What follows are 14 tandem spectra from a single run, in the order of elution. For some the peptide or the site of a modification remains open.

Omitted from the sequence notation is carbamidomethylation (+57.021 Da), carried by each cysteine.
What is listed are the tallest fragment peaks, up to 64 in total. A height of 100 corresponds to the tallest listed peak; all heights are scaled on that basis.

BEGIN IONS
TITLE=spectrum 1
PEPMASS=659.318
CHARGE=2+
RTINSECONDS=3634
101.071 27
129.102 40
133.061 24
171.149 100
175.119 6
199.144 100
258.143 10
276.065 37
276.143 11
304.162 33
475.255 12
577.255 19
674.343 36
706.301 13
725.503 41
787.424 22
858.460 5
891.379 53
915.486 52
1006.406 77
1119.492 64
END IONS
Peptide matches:
1) VVIDGQEASDER, 0.99
Chemical formula: C53H88N16O23
Theoretical neutral mass: 1316.6208 Da
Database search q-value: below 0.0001
Organism: Pseudomonas putida
Observed mass: 1316.621 Da
Order taken from the database: G5-Q6, A8-D10
Assigned peaks:
101.071,imm. Q
171.149,a2
175.119,y1
199.144,b2
304.162,y2
577.255,y5
706.301,y6
891.379,y8
1006.406,y9
1119.492,y10

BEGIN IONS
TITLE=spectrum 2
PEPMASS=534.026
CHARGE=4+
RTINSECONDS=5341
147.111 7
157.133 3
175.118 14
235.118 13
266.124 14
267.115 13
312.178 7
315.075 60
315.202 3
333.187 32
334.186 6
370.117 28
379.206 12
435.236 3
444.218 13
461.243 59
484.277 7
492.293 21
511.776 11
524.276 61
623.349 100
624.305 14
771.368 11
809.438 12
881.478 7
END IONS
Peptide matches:
1) HQLIPLHQPQTDTYQSAR, 0.90
Chemical formula: C93H145N29O29
Theoretical neutral mass: 2132.0763 Da
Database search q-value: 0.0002
Organism: Pseudomonas putida
Observed mass: 2132.075 Da
Order taken from the database: H1-Q2, P5-Q8, P9-T13, S16-A17
Assigned peaks:
175.118,y1
266.124,b2
333.187,y3
379.206,b3
444.218,y4-NH3
461.243,y4
484.277,b8 2+
492.293,b4
624.305,y5

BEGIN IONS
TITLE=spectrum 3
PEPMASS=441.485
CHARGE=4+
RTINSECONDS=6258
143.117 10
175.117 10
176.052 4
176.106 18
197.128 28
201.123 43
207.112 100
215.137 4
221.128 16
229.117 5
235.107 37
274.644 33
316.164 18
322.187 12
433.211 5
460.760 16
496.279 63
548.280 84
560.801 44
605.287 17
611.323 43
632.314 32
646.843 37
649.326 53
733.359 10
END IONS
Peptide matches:
1) ELDLATEAGLRQPHGR, 0.45
2) ELDLATEAGIRQPHGR, 0.45
Leucine and isoleucine cannot be told apart here.
Observed mass: 1761.911 Da
Assigned peaks for the first candidate:
175.117,y1
215.137,a2
460.760,y8 2+
496.279,y9 2+
560.801,y10 2+
611.323,y11 2+
646.843,y12 2+

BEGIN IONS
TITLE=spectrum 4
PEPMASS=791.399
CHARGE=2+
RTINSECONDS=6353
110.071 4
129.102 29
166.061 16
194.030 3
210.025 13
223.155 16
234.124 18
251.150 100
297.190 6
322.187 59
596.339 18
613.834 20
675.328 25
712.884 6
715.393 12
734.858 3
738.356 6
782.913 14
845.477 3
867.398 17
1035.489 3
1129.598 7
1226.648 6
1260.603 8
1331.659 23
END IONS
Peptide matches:
1) LHAMGLDEPAKADIT, 0.99
Chemical formula: C68H112N18O23S
Theoretical neutral mass: 1580.7868 Da
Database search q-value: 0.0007
Organism: Pseudomonas putida
Observed mass: 1580.783 Da
Order taken from the database: M4-D7, P9-A10, K11-D13, I14-T15
Assigned peaks:
110.071,imm. H
223.155,a2
251.150,b2
297.190,int PAK
322.187,b3
596.339,int PAKADI
675.328,b13 2+
715.393,y7
734.858,y14 2+
738.356,b7
867.398,b8
1035.489,b10
1260.603,y12
1331.659,y13

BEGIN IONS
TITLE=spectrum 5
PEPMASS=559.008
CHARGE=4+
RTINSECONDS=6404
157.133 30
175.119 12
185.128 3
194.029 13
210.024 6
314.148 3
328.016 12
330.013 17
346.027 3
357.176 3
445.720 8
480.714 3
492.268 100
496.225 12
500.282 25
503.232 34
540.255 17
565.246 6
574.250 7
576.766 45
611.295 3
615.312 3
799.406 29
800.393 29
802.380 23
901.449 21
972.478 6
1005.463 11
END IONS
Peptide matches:
1) RYHGGAAYDSSIENTAYAMR, 0.90
Chemical formula: C95H141N29O32S
Theoretical neutral mass: 2232.0018 Da
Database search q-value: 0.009
Organism: Pseudomonas putida
Observed mass: 2232.003 Da
Order taken from the database: R1-A7, Y8-D9, S10-T15, Y17-M19
Assigned peaks:
175.119,y1
357.176,b7 2+
496.225,b9 2+
540.255,y4
565.246,b16 3+
574.250,b11-H2O 2+
611.295,y5

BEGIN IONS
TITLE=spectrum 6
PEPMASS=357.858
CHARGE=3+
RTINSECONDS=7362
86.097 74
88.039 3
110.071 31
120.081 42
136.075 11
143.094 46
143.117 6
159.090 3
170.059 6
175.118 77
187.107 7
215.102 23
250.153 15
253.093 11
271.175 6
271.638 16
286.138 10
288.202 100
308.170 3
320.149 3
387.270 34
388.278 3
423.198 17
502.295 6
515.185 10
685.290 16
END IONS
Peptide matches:
1) GLHDFDVLR, 0.50
2) GIHDFDVLR, 0.50
Leucine and isoleucine cannot be told apart here.
Observed mass: 1070.552 Da
Assigned peaks for the first candidate:
86.097,imm. L/I
88.039,imm. D
110.071,imm. H
120.081,imm. F
143.117,a2
175.118,y1
187.107,int DV-CO
215.102,int DV
253.093,int HD
271.175,y2-NH3
288.202,y2
308.170,b3
387.270,y3
423.198,b4
502.295,y4
515.185,int HDFD
685.290,b6

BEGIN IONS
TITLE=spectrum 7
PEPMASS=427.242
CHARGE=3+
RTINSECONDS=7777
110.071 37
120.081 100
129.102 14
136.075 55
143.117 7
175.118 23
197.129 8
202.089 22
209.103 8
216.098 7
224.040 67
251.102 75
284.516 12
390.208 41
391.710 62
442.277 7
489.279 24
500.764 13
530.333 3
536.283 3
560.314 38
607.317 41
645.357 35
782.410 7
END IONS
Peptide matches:
1) HDGLIAIAVSAGR, 0.99
Chemical formula: C55H94N18O17
Theoretical neutral mass: 1278.7044 Da
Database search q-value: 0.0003
Organism: Pseudomonas putida
Observed mass: 1278.704 Da
Order taken from the database: H1-I5, S10-G12
Assigned peaks:
110.071,imm. H
175.118,y1
216.098,int SAG
390.208,y4
489.279,y5
536.283,b5
560.314,y6
607.317,b6

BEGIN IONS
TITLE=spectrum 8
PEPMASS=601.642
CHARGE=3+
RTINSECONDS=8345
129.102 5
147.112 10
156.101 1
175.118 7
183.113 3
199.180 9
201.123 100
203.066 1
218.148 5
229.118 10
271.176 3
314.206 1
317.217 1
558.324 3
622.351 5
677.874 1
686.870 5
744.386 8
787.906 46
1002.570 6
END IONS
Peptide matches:
1) DLSDEQIETLRGEVAK, 0.99
Chemical formula: C75H127N21O30
Theoretical neutral mass: 1801.9058 Da
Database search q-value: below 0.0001
Organism: Pseudomonas putida
Observed mass: 1801.904 Da
Order taken from the database: D1-L2, E8-E13
Assigned peaks:
129.102,y1-H2O
147.112,y1
201.123,a2
203.066,int SD
218.148,y2
229.118,b2
317.217,y3
558.324,y10 2+
622.351,y11 2+
677.874,y12-H2O 2+
686.870,y12 2+
744.386,y13 2+
787.906,y14 2+
1002.570,y9

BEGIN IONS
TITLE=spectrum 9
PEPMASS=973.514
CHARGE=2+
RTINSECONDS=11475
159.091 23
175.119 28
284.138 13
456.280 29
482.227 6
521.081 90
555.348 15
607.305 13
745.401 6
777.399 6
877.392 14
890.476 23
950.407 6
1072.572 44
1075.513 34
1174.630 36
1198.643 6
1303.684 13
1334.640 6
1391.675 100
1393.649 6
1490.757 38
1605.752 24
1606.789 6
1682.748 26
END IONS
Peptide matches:
1) KVLDVGCGGGILSEAMALR, 0.90
Chemical formula: C82H144N24O26S2
Theoretical neutral mass: 1945.0125 Da
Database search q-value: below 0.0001
Organism: Pseudomonas putida
Observed mass: 1945.013 Da
Order taken from the database: K1-L3, G8-I11, S13-L18
Assigned peaks:
175.119,y1
456.280,b4
555.348,b5
777.399,y7
890.476,y8
1174.630,y12
1334.640,y13
1391.675,y14
1490.757,y15
1605.752,y16

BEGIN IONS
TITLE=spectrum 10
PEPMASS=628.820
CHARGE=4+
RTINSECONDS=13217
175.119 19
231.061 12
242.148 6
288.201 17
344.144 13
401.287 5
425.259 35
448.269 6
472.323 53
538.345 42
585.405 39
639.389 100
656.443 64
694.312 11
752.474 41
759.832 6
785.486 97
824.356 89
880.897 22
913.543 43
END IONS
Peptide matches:
1) CKNEEAEAERVAMEILTLHLR, 0.90
Chemical formula: C105H178N32O35S2
Theoretical neutral mass: 2511.2574 Da
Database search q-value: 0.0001
Organism: Pseudomonas putida
Observed mass: 2511.251 Da
Order taken from the database: C1-A12
Assigned peaks:
175.119,y1
288.201,y2
425.259,y3
538.345,y4
639.389,y5
694.312,b12 2+
752.474,y6
759.832,b13 2+
824.356,b14 2+
880.897,b15 2+
Likely co-fragmented peptide: DDLQEAIALLR (2+), giving b2 231.061, b3 344.144, y3 401.287, y4 472.323, y5 585.405, y6 656.443, y7 785.486, y8 913.543

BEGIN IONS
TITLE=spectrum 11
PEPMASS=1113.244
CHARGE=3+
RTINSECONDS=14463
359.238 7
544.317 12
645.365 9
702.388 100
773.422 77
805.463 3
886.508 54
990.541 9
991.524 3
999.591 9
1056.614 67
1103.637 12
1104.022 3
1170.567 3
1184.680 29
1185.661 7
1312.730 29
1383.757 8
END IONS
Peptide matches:
1) VIGGLFFAGQINGTTGYEEAGAQGLLAGTNAALR, 0.90
Chemical formula: C148H233N41O47
Theoretical neutral mass: 3336.7103 Da
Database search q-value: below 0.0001
Organism: Pseudomonas putida
Observed mass: 3336.710 Da
Order taken from the database: V1-A8, G9-Q10, N12-E19, G21-A22, N30-A31, A32-R34
Assigned peaks:
359.238,y3
544.317,y5
645.365,y6
702.388,y7
773.422,y8
805.463,b8
886.508,y9
990.541,b10
999.591,y10
1056.614,y11
1103.637,b11
1184.680,y12
1312.730,y14
1383.757,y15

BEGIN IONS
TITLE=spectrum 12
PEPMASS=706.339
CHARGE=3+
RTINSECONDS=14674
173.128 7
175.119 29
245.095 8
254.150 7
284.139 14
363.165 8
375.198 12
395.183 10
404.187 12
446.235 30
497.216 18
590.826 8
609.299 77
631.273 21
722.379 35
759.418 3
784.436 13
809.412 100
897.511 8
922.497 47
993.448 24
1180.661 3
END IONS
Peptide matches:
1) QYAPM(ox)SIADMALSLYAAER, 0.70
2) QYAPMSIADMSLSLYAAER, 0.15
3) QYAPMSIADM(ox)ALSLYAAER, 0.10
Organism: Pseudomonas putida
Observed mass: 2115.995 Da
Assigned peaks for the first candidate:
175.119,y1
245.095,int PM(ox)
363.165,b3
375.198,y3
446.235,y4
609.299,y5
631.273,int PM(ox)SIAD
722.379,y6
809.412,y7
922.497,y8

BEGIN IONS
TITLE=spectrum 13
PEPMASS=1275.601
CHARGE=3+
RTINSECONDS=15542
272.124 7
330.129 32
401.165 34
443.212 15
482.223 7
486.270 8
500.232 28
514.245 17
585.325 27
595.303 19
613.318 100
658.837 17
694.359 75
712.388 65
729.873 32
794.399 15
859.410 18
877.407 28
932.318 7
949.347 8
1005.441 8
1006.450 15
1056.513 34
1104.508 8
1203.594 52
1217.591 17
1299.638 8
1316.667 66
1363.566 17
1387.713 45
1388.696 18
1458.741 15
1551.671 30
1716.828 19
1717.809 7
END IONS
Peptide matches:
1) EIAEGIVTNEFIAAEEIVTEDPVFAAFEDENNEAV, 0.90
Chemical formula: C169H254N38O63
Theoretical neutral mass: 3823.7840 Da
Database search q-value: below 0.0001
Organism: Pseudomonas putida
Observed mass: 3823.781 Da
Order taken from the database: E1-E4, T8-E10, I17-D21, P22-V35
Assigned peaks:
272.124,int AAE
330.129,int AEE
401.165,int AAEE
443.212,b4
482.223,b5-H2O
486.270,int PVFAA
500.232,b5
585.325,a6
595.303,b6-H2O
613.318,b6
712.388,b7
1056.513,b10
1203.594,b11
1299.638,b12-NH3
1316.667,b12
1387.713,b13
1458.741,b14
1551.671,y14
1716.828,b16

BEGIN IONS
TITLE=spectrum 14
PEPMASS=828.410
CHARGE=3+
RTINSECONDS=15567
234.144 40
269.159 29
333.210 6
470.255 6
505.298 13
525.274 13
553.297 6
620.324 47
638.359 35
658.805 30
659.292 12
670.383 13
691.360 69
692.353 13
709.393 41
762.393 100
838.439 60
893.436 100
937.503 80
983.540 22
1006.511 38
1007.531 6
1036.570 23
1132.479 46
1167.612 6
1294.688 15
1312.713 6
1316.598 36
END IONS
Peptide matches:
1) MGSIIEEADEGLAMVVEALQQHL, 0.90
Chemical formula: C106H175N27O37S2
Theoretical neutral mass: 2482.2084 Da
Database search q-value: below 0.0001
Organism: Pseudomonas putida
Observed mass: 2482.208 Da
Order taken from the database: M1-G11, L12-A13, H22-L23
Assigned peaks:
269.159,y2
525.274,y4
638.359,y5
709.393,y6
838.439,y7
937.503,y8
1036.570,y9
1132.479,b11
1167.612,y10
1316.598,b13
Likely co-fragmented peptide: LGAEVTVLEALDTFLM(ox)AADTAVSK (3+), giving y2 234.144, y3 333.210, b5 470.255, y5 505.298, y6 620.324, y7 691.360, y8 762.393, b10 983.540

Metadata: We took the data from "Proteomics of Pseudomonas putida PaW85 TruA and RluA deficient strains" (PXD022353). Derived from Pseudomonas putida KT2440. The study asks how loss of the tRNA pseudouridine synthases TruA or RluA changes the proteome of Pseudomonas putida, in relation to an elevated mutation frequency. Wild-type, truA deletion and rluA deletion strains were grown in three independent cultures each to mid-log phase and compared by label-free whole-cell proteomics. Proteolysis was carried out with trypsin. Tandem mass spectra were obtained on LTQ Orbitrap XL.